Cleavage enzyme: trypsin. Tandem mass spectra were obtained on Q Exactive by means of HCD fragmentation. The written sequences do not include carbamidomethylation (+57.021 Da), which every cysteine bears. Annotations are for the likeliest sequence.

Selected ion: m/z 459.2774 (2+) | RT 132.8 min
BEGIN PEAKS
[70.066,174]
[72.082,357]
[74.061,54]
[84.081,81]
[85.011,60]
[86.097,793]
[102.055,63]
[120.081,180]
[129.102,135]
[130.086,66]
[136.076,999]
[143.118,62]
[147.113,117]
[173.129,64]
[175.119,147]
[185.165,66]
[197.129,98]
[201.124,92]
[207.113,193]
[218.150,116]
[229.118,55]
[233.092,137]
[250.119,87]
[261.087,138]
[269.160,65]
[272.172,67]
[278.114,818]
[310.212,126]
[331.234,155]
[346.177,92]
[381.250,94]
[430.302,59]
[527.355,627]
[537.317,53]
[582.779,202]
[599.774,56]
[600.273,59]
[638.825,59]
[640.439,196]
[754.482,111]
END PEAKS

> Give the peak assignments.
147.11 y1 +K; 218.15 y2 +A; 331.23 y3 +L; 430.30 y4 +V; 527.36 y5 +P; 640.44 y6 +I; 754.48 y7 +N; 278.11 b2 +YN; 129.10 y1-18; 130.09 y1-17; 201.12 y2-17; 261.09 b2-17; 250.12 a2; 197.13 int. PV; 310.21 int. IPV; 381.25 int. PVLA; 70.07 immonium P; 72.08 immonium V; 84.08 immonium K-17; 86.10 immonium L/I; 136.08 immonium Y

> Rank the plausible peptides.
YNIPVLAK [confident, 99%]

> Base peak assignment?
Ion: immonium Y. m/z: 136.076. Corresponds to the immonium ion of tyrosine.